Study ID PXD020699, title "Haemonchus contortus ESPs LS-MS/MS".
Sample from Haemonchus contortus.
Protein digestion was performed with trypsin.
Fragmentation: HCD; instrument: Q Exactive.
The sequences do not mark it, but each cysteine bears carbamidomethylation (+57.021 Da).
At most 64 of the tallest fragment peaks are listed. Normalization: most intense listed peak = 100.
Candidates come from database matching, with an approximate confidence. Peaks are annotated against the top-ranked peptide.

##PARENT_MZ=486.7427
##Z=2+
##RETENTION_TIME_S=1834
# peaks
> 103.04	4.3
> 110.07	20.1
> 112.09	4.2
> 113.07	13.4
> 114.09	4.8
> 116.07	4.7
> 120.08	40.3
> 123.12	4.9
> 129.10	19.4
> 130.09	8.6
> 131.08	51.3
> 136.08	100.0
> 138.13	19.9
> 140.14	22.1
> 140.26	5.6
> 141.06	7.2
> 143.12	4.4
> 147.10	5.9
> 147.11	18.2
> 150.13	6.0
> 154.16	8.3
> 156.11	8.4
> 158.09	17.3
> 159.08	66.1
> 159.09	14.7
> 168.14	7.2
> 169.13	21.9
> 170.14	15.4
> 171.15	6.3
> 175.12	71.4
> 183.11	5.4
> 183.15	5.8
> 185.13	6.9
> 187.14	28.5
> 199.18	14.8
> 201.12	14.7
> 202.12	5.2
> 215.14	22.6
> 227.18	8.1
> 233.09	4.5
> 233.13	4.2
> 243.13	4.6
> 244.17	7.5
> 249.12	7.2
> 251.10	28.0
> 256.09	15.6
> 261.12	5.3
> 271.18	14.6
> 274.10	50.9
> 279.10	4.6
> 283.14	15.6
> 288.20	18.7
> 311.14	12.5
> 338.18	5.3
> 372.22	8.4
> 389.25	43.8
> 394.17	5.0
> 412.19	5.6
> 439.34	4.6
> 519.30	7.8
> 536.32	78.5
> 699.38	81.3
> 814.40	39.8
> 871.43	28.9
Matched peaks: 175.12 y1+ +R, 288.20 y2+ +I, 389.25 y3+ +T, 536.32 y4+ +F, 699.38 y5+ +Y, 814.40 y6+ +D, 871.43 y7+ +G, 159.08 b2+ +TG, 274.10 b3+ +D, 158.09 y1-NH3+, 271.18 y2-NH3+, 372.22 y3-NH3+, 519.30 y4-NH3+, 141.06 b2-H2O+, 256.09 b3-H2O+, 131.08 a2+, 187.14 int. TI-CO, 215.14 int. TI, 249.12 int. FT, 251.10 int. DY-CO, 279.10 int. DY, 283.14 int. YF-CO, 311.14 int. YF, 412.19 int. YFT, 112.09 immonium R-NH3, 120.08 immonium F, 136.08 immonium Y
Call: TGDYFTIR
Reliability: high
Competing matches: -
Modifications: none; Calculated monoisotopic mass: 971.4712 Da; Mass error: -0.4 ppm; Explained intensity: 72%; Bonds covered: 7 of 7; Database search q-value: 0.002; Cleavage: one end was not made by the enzyme